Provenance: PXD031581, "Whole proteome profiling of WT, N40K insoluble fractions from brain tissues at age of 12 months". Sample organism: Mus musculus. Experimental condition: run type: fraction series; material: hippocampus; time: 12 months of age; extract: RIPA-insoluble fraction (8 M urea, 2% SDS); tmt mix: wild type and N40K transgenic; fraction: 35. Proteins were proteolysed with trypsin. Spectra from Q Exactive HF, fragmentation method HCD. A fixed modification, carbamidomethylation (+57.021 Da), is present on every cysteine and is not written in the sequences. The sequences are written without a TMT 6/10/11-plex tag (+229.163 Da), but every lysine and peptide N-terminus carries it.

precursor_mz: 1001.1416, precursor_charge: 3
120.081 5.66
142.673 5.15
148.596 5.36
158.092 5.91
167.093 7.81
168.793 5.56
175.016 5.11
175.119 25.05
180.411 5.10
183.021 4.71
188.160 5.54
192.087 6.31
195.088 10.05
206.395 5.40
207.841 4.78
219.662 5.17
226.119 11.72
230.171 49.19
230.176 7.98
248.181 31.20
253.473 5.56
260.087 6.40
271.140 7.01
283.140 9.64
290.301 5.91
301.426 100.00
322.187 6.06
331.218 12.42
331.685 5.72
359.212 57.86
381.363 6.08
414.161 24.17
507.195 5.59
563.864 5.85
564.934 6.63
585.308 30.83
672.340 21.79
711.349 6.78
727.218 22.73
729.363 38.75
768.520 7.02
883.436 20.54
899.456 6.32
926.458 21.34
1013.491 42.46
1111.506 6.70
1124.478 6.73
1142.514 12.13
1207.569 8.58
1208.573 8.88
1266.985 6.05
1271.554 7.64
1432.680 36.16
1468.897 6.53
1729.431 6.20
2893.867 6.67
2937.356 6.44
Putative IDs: {"EPESGPGSGDEAGGLPQGHSGTLMMAFR": "90%"}
Theoretical neutral mass: 3000.3909 Da; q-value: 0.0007; From protein: IQ motif and SEC7 domain-containing protein 3 (Iqsec3, Q3TES0); Position in protein: 454-481; Species: Mus musculus; Observed mass: 3000.403 Da; Stretches of unproven order: P2-E3, P6-G7, S8-D10, A12-L15, P16-Q17, G18-H19, G21-A26
Peak labels:
120.081 → immonium F
158.092 → y(1)-NH3
167.093 → internal-GH-CO
175.119 → y(1)
195.088 → internal-GH
226.119 → internal-PQ
230.171 → tag ion
260.087 → internal-SGD
283.140 → internal-PQG
322.187 → y(2)
331.218 → a(1)
359.212 → b(1)
414.161 → internal-PGSGD
585.308 → b(3)
672.340 → b(4)
711.349 → b(5)-H2O
729.363 → b(5)
883.436 → b(7)
926.458 → y(8)
1013.491 → y(9)
1142.514 → b(10)
1207.569 → y(11)
1208.573 → y(11) isotope
1271.554 → b(11)
1432.680 → y(13)